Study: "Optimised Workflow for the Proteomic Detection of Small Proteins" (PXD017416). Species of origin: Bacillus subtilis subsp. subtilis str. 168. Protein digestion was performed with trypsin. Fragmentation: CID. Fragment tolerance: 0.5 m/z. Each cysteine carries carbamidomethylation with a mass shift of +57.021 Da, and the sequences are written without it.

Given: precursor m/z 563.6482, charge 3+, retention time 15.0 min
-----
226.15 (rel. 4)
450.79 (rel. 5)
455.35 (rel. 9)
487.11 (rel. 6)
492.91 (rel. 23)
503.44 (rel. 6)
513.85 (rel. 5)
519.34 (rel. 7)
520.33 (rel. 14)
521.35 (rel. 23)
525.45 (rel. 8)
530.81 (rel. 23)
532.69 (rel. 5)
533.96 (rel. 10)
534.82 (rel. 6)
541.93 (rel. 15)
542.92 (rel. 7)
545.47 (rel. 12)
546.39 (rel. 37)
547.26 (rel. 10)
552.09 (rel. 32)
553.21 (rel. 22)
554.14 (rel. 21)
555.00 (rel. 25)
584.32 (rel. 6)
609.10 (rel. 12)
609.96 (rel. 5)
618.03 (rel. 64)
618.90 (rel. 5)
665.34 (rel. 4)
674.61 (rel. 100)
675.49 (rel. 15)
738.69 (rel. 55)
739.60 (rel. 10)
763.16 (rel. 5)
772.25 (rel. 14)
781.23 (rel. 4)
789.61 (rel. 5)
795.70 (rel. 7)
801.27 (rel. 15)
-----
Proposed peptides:
  VNKLESTQTAVRGSAK (probable)
Modified residues: none; Theoretical neutral mass: 1687.9217 Da; Intensity explained: 43%; Bond coverage: 6 of 15; Protein: Cell wall-associated protease (wprA, P54423); Protein positions: 738-753
Annotated peaks:
-----
226.15 (rel. 4) [unknown]
450.79 (rel. 5) [unknown]
455.35 (rel. 9) [b4]
487.11 (rel. 6) [unknown]
492.91 (rel. 23) [unknown]
503.44 (rel. 6) [unknown]
513.85 (rel. 5) [unknown]
519.34 (rel. 7) [unknown]
520.33 (rel. 14) [unknown]
521.35 (rel. 23) [unknown]
525.45 (rel. 8) [unknown]
530.81 (rel. 23) [y15^3]
532.69 (rel. 5) [unknown]
533.96 (rel. 10) [unknown]
534.82 (rel. 6) [unknown]
541.93 (rel. 15) [unknown]
542.92 (rel. 7) [unknown]
545.47 (rel. 12) [unknown]
546.39 (rel. 37) [unknown]
547.26 (rel. 10) [unknown]
552.09 (rel. 32) [unknown]
553.21 (rel. 22) [unknown]
554.14 (rel. 21) [unknown]
555.00 (rel. 25) [unknown]
584.32 (rel. 6) [b5]
609.10 (rel. 12) [unknown]
609.96 (rel. 5) [unknown]
618.03 (rel. 64) [y12^2]
618.90 (rel. 5) [unknown]
665.34 (rel. 4) [y13-H2O^2]
674.61 (rel. 100) [y13^2]
675.49 (rel. 15) [unknown]
738.69 (rel. 55) [y14^2]
739.60 (rel. 10) [unknown]
763.16 (rel. 5) [unknown]
772.25 (rel. 14) [b15^2 or b7]
781.23 (rel. 4) [unknown]
789.61 (rel. 5) [y8]
795.70 (rel. 7) [y15^2]
801.27 (rel. 15) [unknown]
-----